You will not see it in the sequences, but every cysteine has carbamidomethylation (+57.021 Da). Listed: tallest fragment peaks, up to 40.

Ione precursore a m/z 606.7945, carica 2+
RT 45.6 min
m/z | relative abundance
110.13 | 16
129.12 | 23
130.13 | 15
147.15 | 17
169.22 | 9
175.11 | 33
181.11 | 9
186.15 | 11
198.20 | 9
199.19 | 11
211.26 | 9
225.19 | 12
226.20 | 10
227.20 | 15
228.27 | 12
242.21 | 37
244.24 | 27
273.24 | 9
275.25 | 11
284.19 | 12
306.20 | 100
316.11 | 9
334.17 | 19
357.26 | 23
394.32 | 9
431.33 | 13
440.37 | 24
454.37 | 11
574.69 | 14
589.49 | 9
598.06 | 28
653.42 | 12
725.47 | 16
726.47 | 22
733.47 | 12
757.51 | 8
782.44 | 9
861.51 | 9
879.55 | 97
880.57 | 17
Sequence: M(+15.99)WPELQQHK (prob. 0.99)
Modified residues: oxidation on M1
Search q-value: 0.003
Measured neutral mass: 1211.574 Da
Peak assignments: y1 147.15, y2 284.19, y5 653.42, y6 782.44, y7 879.55, y7(2+) 440.37, b2 334.17, y1-H2O 129.12, y3-H2O 394.32, y7-H2O 861.51, b2-H2O 316.11, a2 306.20, b3 or y7-H2O(2+) 431.33, precursor-H2O(2+) 598.06, imm(H) 110.13, y7 13C 880.57

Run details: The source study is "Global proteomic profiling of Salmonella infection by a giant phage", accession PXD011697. Sample conditions: organism: Salmonella enterica serovar Typhimurium; material: cells; medium: M9CA medium with glucose. The proteins were cleaved with trypsin. Data were collected on Orbitrap Fusion Lumos. MS2 resolution: low (0.5 m/z tolerance).